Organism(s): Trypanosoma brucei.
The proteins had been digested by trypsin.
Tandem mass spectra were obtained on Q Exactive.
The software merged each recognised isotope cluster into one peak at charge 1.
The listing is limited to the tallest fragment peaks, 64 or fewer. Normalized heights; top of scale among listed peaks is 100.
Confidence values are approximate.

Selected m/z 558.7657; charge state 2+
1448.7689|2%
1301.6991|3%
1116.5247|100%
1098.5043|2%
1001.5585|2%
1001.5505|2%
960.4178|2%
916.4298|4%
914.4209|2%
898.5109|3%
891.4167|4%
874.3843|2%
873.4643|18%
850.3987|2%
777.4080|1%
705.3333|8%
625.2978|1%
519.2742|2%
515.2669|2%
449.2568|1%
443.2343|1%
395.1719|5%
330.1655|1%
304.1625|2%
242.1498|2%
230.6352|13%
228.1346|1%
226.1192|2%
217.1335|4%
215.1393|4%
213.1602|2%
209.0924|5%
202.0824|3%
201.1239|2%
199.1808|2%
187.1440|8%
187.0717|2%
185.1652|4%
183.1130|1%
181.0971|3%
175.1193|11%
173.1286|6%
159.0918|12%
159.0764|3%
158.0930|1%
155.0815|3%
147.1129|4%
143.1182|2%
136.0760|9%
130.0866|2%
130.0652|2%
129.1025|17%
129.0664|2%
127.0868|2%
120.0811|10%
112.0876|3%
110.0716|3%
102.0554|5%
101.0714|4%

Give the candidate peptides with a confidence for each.
[Gln->pyro-Glu]-QPWFDRER
Est. probability: 95%
Alternative assignments: nothing close

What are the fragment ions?
101.0714 (Imm-Q), 102.0554 (Imm-E), 112.0876 (Imm-R-NH3), 120.0811 (Imm-F), 158.0930 (y1-NH3), 159.0918 (Imm-W), 175.1193 (y1), 181.0971 (a2), 209.0924 (b2), 304.1625 (y2), 395.1719 (b3), 443.2343 (y3-NH3), 705.3333 (y5-NH3), 891.4167 (y6-NH3), 1116.5247 (precursor)

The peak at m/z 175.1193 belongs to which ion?
The peak at m/z 175.1193 comes from y1, that is, the last residue (R), charge 1+.

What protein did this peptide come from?
ribose-phosphate diphosphokinase (Tb11.02.0530, Q386K8), residues 281 to 288.

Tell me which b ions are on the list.
b2 and b3.

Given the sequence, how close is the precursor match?
That is an error of +1.8 ppm, since the calculated m/z is 558.7647.